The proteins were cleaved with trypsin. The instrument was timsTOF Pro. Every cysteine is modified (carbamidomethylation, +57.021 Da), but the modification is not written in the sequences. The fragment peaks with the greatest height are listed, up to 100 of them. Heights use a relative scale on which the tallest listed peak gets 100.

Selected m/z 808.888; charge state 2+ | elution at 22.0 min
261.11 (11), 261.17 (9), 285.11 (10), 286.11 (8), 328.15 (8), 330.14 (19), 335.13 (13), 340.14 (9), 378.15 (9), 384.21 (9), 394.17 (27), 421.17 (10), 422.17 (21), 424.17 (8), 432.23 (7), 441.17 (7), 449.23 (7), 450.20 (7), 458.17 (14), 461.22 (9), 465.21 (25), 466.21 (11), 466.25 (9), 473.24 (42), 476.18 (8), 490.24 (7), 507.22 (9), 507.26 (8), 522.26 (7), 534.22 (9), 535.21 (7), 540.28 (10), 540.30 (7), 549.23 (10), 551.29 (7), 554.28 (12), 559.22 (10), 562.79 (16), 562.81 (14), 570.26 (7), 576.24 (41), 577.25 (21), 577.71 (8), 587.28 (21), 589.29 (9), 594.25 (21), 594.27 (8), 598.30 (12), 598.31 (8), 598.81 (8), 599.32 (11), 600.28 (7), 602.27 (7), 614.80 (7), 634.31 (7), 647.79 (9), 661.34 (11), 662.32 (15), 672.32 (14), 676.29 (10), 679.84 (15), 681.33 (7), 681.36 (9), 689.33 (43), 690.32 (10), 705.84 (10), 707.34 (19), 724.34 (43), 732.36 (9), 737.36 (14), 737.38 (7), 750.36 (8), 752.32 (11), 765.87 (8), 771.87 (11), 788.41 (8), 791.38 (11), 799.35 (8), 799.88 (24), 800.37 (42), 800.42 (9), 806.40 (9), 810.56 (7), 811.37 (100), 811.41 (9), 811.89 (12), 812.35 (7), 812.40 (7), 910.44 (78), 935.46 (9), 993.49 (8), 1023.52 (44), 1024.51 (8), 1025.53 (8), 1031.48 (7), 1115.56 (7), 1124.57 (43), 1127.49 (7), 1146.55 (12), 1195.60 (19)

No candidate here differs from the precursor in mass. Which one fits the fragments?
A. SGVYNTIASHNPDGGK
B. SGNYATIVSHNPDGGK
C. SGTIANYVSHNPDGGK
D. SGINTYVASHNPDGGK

B. The number of matched b and y ions is 6 for A, 15 for B, 8 for C and 6 for D.

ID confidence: 99%
Explained peaks: 394.17 a4 | 422.17 b4 | 450.20 NYAT internal | 473.24 y5 | 476.18 b5-NH3 | 554.28 y11-NH3++ | 562.79 y11++ | 570.26 y6-NH3 | 576.24 b6-H2O | 587.28 y6 | 594.25 b6 | 598.31 y12++ | 598.81 y12++ 13C | 679.84 y13++ | 689.33 b7-H2O | 690.32 b7-NH3 | 707.34 b7 | 724.34 y7 | 799.88 parent-H2O++ | 800.37 parent-NH3++ | 806.40 b8 | 811.37 y8 | 910.44 y9 | 1023.52 y10 | 1124.57 y11 | 1195.60 y12